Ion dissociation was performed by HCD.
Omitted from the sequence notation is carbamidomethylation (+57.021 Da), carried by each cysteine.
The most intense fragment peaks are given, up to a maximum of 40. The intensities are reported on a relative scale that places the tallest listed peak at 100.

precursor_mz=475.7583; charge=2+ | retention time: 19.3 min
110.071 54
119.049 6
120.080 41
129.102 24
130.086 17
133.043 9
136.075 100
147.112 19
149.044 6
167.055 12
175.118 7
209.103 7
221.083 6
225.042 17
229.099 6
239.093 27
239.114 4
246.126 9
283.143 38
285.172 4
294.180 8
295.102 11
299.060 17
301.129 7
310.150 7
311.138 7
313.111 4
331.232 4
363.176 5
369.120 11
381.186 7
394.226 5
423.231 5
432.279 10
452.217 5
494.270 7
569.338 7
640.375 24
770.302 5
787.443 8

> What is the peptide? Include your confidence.
#1 YFAHTALK 0.99

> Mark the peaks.
* 110.071 = immonium H
* 120.080 = immonium F
* 129.102 = y1-H2O
* 130.086 = y1-NH3
* 136.075 = immonium Y
* 147.112 = y1
* 209.103 = internal AH
* 239.114 = internal HT
* 283.143 = a2
* 285.172 = y5++
* 310.150 = internal AHT
* 311.138 = b2
* 331.232 = y3
* 381.186 = internal AHTA
* 394.226 = y7++
* 423.231 = internal HTAL
* 432.279 = y4
* 569.338 = y5
* 640.375 = y6
* 787.443 = y7

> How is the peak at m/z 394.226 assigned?
Identity of m/z 394.226: y7++ - the last 7 residues (FAHTALK), charge 2+.